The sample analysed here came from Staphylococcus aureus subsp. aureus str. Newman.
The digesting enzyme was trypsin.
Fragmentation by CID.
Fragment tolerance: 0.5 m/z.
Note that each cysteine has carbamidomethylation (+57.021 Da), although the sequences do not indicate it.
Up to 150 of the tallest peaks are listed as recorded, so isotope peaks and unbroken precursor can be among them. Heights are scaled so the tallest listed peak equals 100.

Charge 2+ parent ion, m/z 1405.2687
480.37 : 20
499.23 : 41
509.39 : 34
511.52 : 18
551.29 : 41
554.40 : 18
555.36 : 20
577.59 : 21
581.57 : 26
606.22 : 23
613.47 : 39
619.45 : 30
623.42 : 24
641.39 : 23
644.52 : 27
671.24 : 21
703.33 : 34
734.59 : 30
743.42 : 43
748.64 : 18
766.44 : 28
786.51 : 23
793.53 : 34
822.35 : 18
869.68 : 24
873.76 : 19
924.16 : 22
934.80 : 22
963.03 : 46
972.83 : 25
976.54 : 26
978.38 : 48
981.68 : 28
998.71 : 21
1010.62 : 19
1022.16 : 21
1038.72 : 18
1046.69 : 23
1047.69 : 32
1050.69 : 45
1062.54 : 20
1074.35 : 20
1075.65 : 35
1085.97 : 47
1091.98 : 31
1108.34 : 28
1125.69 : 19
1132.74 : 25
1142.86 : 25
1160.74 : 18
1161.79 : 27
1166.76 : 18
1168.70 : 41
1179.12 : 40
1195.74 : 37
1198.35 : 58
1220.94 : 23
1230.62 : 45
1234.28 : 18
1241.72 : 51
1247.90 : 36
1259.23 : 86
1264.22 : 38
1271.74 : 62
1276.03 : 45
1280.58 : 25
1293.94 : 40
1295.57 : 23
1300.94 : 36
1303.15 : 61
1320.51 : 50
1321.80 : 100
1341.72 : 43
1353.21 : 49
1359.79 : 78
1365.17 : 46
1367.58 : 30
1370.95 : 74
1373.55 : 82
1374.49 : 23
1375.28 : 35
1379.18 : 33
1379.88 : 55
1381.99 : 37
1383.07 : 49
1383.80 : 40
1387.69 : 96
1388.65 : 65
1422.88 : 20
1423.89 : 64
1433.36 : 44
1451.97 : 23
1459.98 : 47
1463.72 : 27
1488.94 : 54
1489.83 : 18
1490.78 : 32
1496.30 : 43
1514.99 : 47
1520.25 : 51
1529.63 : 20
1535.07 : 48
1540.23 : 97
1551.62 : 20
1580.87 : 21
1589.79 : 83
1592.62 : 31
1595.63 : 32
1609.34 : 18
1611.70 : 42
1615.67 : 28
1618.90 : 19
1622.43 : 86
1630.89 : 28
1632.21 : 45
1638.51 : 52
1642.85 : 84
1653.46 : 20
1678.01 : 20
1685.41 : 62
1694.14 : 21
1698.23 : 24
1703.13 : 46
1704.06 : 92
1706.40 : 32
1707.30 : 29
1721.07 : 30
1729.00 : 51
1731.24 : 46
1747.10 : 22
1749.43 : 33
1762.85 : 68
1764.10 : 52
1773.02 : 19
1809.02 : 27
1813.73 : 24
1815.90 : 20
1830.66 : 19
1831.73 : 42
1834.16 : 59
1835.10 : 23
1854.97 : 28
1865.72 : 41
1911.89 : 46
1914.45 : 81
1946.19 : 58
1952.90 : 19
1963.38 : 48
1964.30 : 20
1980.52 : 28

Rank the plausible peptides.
{"GLNIELKPLELTEAQLAEVEELTEK": "90%"}

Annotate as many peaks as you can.
619.45 = y(5), 748.64 = y(6) +E, 976.54 = y(8) +EV, 1047.69 = y(9) +A, 1160.74 = y(10) +L, 1359.79 = y(12) +AQ, 1488.94 = y(13) +E, 1589.79 = y(14) +T, 1703.13 = y(15) +L, 1831.73 = y(16) +E, 1320.51 = y(23)^2, 1220.94 = b(11), 1321.80 = b(12) +T, 1834.16 = b(17), 509.39 = b(5)-18, 623.42 = b(6)-17, 1489.83 = y(13) isotope, 1835.10 = b(17) isotope